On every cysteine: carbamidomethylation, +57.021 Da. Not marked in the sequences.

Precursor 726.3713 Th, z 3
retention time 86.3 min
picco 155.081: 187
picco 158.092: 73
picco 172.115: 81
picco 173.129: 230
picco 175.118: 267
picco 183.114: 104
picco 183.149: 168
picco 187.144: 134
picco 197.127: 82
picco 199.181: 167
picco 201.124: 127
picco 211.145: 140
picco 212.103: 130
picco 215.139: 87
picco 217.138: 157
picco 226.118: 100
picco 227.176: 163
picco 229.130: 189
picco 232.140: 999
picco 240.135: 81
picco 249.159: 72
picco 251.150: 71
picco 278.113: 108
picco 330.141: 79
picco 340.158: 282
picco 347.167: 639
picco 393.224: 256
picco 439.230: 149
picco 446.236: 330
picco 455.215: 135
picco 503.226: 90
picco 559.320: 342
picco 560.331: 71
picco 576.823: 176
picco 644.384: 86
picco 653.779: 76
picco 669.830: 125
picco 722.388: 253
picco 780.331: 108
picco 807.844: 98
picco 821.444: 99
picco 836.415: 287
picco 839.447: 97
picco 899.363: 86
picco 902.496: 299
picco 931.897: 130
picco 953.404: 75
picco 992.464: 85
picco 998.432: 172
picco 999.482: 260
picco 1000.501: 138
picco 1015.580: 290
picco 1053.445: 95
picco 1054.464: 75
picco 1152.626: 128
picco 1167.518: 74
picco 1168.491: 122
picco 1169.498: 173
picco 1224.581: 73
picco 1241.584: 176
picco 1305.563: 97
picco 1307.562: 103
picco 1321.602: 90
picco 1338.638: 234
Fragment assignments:
155.081 GP internal
158.092 y1-NH3
175.118 y1
187.144 LT-CO internal
197.127 LT-H2O internal
199.181 a2
212.103 PGG internal
215.139 LT internal
226.118 GPA internal
227.176 b2
232.140 y2
240.135 PAA internal
278.113 YN internal
330.141 y3-NH3
340.158 PGGQ internal
347.167 y3
446.236 y4
503.226 PGGQY internal
559.320 y5
669.830 y12 2+
722.388 y6
821.444 b9-H2O
836.415 y7
839.447 b9
999.482 y8
1224.581 y11-NH3
1241.584 y11
1321.602 y12-NH3
1338.638 y12
First choice: LLTSQGPAAPGGQYNYLVN(+0.98)GR [secure]
Modifications: deamidation on N19
Molecular formula: C96H149N27O31
Calculated monoisotopic mass: 2176.0913 Da
Error: +0.4 ppm
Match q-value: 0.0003
Protein: DUF2950 domain-containing protein (Rmet_1696, Q1LMP9)
Organism: Cupriavidus metallidurans
Precursor neutral mass: 2176.092 Da

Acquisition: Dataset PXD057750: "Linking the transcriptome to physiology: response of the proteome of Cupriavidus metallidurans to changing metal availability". Material from Cupriavidus metallidurans CH34 was analysed. Conditions of this sample: medium: Tris-buffered mineral salt medium with sodium gluconate. Protease used: trypsin. The instrument was Orbitrap Exploris 480, and the fragmentation method was HCD.